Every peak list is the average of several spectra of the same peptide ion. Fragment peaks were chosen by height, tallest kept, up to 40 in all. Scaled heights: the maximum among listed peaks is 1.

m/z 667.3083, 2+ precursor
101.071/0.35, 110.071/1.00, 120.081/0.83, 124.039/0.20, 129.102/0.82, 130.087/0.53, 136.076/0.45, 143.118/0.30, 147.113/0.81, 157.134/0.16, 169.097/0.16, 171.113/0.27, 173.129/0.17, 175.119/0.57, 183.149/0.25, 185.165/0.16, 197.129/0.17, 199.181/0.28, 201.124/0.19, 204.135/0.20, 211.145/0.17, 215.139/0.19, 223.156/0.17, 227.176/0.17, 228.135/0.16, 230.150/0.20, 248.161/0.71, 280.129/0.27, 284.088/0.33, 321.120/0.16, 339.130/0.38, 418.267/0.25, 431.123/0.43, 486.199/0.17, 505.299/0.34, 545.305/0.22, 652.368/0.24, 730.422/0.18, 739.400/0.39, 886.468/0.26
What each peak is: {"a_1": 101.07, "imm(F)": 120.08, "y_1-H2O": 129.10, "y_1-NH3": 130.09, "internal GL-CO": 143.12, "y_1": 147.11, "internal GL": 171.11, "internal LT-H2O": 197.13, "internal LT": 215.14, "y_2-H2O": 230.15, "y_2": 248.16, "b_3-NH3": 284.09, "y_4": 418.27, "b_4-NH3": 431.12, "y_5": 505.30, "y_6": 652.37, "y_7": 739.40, "y_8": 886.47}
Best match: QN[+0.9840]GM[+15.9949]FSFSGLTK
Chance of being right: 99%
Mods: deamidation on N2 and oxidation on M4
Matched intensity: 56%
Backbone bonds with an ion: 7 of 11
Organism: Escherichia coli
Order taken from the database: Q1-M4, G9-L10

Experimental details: The sample is from Escherichia coli. The spectra were recorded with HCD fragmentation.